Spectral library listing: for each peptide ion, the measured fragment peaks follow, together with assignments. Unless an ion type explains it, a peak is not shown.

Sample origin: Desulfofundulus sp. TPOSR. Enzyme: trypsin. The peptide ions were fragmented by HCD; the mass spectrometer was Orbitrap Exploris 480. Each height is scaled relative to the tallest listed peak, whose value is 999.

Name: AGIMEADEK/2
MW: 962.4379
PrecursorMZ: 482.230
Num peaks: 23
101.0719 44 a2
104.0534 98 M immonium
129.0663 98 b2
129.1025 53 y1-H2O
143.1184 99 int GI-CO
147.1136 61 y1
171.1141 38 int GI
217.1384 98 int IM-CO
242.1512 245 b3
245.1336 38 int IM
258.1457 115 y2-H2O
261.0907 79 int ME
276.1566 218 y2
316.1143 41 int EAD
361.6530 48 y6++
391.1838 113 y3
447.1526 53 int MEAD
462.2214 264 y4
573.2533 138 y5-H2O
591.2645 616 y5
722.3051 999 y6
835.3879 146 y7
892.4138 259 y8
Match probability: 99%

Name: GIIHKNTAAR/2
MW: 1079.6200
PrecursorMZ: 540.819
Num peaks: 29
110.0717 392 H immonium
143.1186 175 a2
171.1136 129 b2
175.1198 106 y1
223.1565 50 int IH-CO
246.1578 21 y2
251.1511 97 int IH
266.1619 116 int HK
284.1990 31 b3
317.1933 25 y3
330.6959 34 y6++
379.2474 24 int IHK
390.7152 26 y7-NH3++
393.2621 115 a4
399.2242 999 y7++
418.2415 78 y4
421.2575 169 b4
447.2546 21 y8-NH3++
455.7662 462 y8++
512.3086 43 y9++
515.2614 26 y5-NH3
532.2883 596 y5
549.3528 70 b5
643.3573 30 y6-NH3
660.3815 901 y6
780.4151 32 y7-NH3
797.4412 680 y7
906.5140 38 b9
910.5268 152 y8
Match probability: 99%

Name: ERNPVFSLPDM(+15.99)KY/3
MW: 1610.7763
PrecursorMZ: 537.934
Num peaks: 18
120.0812 691 F immonium
136.0762 266 Y immonium
173.1291 501 int SL-CO
201.1243 162 int SL
249.1284 144 b4++
335.1510 395 y5++
360.1239 219 int PDM(+15.99)
393.2156 184 y3-CH4SO
400.1956 753 b3
457.2125 199 y3
488.2180 269 int PDM(+15.99)K
568.3252 155 a5
596.3169 544 b5
605.2970 379 y5-CH4SO
669.2930 999 y5
743.3860 197 b6
812.4103 490 b7-H2O
830.4161 424 b7
Match probability: 99%

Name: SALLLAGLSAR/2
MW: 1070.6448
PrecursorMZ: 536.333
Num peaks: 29
131.0821 77 a2
159.0770 177 b2
175.1201 69 y1
185.1302 20 int AL
199.1809 108 int LL-CO
227.1768 113 int LL
229.1299 15 y2-NH3
242.1512 16 int LAG
246.1577 16 y2
254.1506 45 b3-H2O
272.1616 620 b3
298.2129 23 int ALL
316.1639 32 y3-NH3
333.1873 58 y3
357.2515 63 a4
367.2349 59 b4-H2O
385.2460 195 b4
446.2697 58 y4
470.3367 28 a5
480.3211 29 b5-H2O
486.2660 21 y5-NH3
498.3291 32 b5
503.2951 546 y5
551.3570 15 b6-H2O
574.3327 935 y6
670.3849 20 y7-NH3
687.4177 999 y7
800.5023 447 y8
913.5830 80 y9
Match probability: 99%